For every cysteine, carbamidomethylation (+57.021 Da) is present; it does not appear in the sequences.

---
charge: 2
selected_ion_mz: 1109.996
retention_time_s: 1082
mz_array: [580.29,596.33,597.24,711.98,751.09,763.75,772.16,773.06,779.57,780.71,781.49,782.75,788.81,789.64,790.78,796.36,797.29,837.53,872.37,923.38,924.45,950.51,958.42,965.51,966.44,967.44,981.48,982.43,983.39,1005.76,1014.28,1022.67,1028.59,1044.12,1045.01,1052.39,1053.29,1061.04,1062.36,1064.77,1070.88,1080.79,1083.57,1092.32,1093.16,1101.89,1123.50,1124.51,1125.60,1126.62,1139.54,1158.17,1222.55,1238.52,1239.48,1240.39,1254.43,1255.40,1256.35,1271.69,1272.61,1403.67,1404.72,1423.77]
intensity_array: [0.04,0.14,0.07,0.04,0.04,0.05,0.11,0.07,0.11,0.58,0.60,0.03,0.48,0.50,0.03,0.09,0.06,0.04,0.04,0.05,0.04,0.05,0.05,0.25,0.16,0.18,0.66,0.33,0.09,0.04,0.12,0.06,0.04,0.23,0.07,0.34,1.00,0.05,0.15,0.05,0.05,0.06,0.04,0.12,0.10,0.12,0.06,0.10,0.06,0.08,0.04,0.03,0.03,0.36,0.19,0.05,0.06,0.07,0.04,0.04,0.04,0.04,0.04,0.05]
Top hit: DGNPGSDGPP[+15.9949]GRDGQP[+15.9949]GHKGER 0.35
Peak assignments: 981.48 (y9), 788.81 (y15^2), 1238.52 (b13), 1052.39 (y21^2), 982.43 (y9 M+1), 1239.48 (b13 M+1), 967.44 (b11), 1101.89 (precursor-NH3^2), 796.36 (y7), 1123.50 (b12), 1423.77 (b15), 1404.72 (y13-H2O)

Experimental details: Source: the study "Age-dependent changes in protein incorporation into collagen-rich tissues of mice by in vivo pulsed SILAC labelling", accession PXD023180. Organism: Mus musculus. Recorded for this sample: treatment: pulsed SILAC heavy lysine diet. Proteolysis: trypsin. Fragmentation technique: CID. Fragment masses are of low resolution, good to about 0.5 m/z.